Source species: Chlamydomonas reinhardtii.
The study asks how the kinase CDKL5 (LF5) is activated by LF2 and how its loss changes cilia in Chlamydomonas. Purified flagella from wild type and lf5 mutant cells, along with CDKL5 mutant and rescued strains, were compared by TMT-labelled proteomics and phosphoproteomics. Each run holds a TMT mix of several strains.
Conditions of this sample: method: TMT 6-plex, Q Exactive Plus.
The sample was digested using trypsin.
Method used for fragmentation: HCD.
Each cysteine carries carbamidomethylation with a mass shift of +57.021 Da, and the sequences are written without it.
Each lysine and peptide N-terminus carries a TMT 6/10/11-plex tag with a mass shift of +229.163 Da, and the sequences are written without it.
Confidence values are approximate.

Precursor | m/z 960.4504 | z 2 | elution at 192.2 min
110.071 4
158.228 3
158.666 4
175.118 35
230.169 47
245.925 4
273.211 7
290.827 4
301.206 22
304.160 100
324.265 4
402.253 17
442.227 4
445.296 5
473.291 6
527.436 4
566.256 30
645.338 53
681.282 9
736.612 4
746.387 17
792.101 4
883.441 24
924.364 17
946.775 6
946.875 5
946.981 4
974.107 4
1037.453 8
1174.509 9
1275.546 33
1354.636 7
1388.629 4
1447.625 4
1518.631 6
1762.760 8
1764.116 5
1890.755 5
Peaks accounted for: {"304.160": "y2+", "645.338": "b5+", "230.169": "tag ion", "175.118": "y1+", "1275.546": "y11+", "566.256": "y4+", "883.441": "b7+", "301.206": "b1+", "746.387": "b6+", "402.253": "b2+", "924.364": "y8+", "681.282": "y5+", "1174.509": "y10+", "1037.453": "y9+", "1354.636": "b12+", "273.211": "a1+", "1518.631": "y14+", "473.291": "b3+", "445.296": "a3+", "110.071": "immonium H"}
Potential peptides:
#1 ATAGDTHLGGEDFDER 99%
Mass error: +0.1 ppm
Share of listed intensity explained: 85%
Residues whose order the peaks leave open: G4-D5, G9-E11, F13-D14